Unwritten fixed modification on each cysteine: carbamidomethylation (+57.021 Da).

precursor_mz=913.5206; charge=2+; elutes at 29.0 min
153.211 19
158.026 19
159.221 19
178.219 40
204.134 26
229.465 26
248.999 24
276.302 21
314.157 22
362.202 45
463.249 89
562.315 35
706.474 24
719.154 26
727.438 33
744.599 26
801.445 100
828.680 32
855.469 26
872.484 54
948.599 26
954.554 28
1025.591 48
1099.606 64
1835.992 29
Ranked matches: {"KILDEKNIAPAAVTGTGK": 0.90}
Modifications: none; Calculated monoisotopic mass: 1825.0309 Da; Error: -2.3 ppm; Backbone bonds with an ion: 7 of 17; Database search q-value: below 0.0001; From protein: Dihydrolipoyllysine-residue succinyltransferase component of 2-oxoglutarate dehydrogenase complex (Fjoh_1255, A5FKI1); Residues: 134-151; Taxon: Flavobacterium johnsoniae; Measured neutral mass: 1825.027 Da; Order taken from the database: K1-K6, N7-I8, P10-A12, G15-T16, G17-K18
Fragment matches:
153.211 19 unassigned
158.026 19 unassigned
159.221 19 unassigned
178.219 40 unassigned
204.134 26 y2
229.465 26 unassigned
248.999 24 unassigned
276.302 21 unassigned
314.157 22 unassigned
362.202 45 y4
463.249 89 y5
562.315 35 y6
706.474 24 unassigned
719.154 26 unassigned
727.438 33 b6
744.599 26 unassigned
801.445 100 y9
828.680 32 unassigned
855.469 26 unassigned
872.484 54 y10
948.599 26 unassigned
954.554 28 b8
1025.591 48 b9
1099.606 64 y12
1835.992 29 unassigned

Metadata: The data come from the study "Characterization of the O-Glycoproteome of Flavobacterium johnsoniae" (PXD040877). Sample from Flavobacterium johnsoniae UW101. Recorded for this sample: strain: UW101; extract: SDS-PAGE gel bands, trypsin digest. Enzyme: trypsin. Which instrument? Orbitrap Fusion Lumos.